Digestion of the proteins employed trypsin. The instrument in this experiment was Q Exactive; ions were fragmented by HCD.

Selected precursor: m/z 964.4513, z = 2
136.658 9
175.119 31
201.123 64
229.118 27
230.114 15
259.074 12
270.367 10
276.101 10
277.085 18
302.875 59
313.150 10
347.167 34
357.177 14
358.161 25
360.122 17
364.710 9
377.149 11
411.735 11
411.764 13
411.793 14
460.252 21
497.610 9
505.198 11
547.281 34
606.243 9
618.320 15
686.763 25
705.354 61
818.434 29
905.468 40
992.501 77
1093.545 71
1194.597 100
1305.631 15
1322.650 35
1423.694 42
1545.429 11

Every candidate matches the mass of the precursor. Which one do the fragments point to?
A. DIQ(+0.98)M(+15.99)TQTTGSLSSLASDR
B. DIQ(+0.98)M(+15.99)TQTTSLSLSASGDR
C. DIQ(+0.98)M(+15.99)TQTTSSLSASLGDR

C, DIQ(+0.98)M(+15.99)TQTTSSLSASLGDR.

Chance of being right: 98%
Labelled peaks: 175.12 y_1; 347.17 y_3; 460.25 y_4; 547.28 y_5; 618.32 y_6; 705.35 y_7; 818.43 y_8; 905.47 y_9; 992.50 y_10; 1093.55 y_11; 1194.60 y_12; 1322.65 y_13; 1423.69 y_14; 229.12 b_2; 358.16 b_3; 505.20 b_4; 606.24 b_5; 1305.63 y_13-17; 201.12 a_2; 230.11 internal-TQ; 277.09 internal-Q(+0.98)M(+15.99); 377.15 internal-M(+15.99)TQ